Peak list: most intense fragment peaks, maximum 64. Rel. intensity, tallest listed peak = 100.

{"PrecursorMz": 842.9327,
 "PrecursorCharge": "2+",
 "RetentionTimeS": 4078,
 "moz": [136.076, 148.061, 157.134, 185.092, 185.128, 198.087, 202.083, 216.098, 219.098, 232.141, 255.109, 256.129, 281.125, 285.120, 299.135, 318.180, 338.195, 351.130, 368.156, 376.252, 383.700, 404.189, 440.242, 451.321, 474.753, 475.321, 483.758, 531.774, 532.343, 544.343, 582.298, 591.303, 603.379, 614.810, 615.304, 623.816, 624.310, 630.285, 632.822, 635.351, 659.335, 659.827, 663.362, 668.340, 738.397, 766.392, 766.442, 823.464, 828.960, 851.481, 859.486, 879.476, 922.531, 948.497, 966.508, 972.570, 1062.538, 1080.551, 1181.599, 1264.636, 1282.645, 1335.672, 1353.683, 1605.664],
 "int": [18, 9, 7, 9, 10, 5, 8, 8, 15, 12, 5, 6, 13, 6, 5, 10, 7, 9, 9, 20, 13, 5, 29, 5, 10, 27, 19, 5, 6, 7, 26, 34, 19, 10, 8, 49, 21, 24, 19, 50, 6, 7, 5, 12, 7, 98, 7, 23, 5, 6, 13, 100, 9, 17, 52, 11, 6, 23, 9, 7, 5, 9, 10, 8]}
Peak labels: [(148.061, "y1 +E"), (219.098, "y2 +A"), (376.252, "b1 +(+304.21)-A"), (475.321, "b2 +V"), (635.351, "b3 +C(+57.02)"), (766.392, "b4 +M"), (879.476, "b5 +L"), (966.508, "b6 +S"), (1080.551, "b7 +N"), (1181.599, "b8 +T"), (1282.645, "b9 +T"), (1353.683, "b10 +A"), (948.497, "b6-18"), (1062.538, "b7-18"), (1264.636, "b9-18"), (1335.672, "b10-18"), (738.397, "a4"), (851.481, "a5"), (157.134, "int. AI-28"), (185.128, "int. AI"), (198.087, "int. NT-18"), (202.083, "int. SN"), (216.098, "int. NT")]
Candidate sequences:
#1 (+304.21)-AVC(+57.02)MLSNTTAIAE [99%]
Modified residues: a TMTpro tag on the N-terminus and carbamidomethylation on C3; Precursor mass error: +0.7 ppm; Share of listed intensity explained: 49%; Measured neutral mass: 1683.851 Da; Specificity: one end was not made by the enzyme; Order taken from the database: none

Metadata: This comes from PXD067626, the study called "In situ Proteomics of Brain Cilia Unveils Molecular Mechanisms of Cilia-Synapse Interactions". Organism: Mus musculus. Digestion: trypsin. Fragmentation: HCD.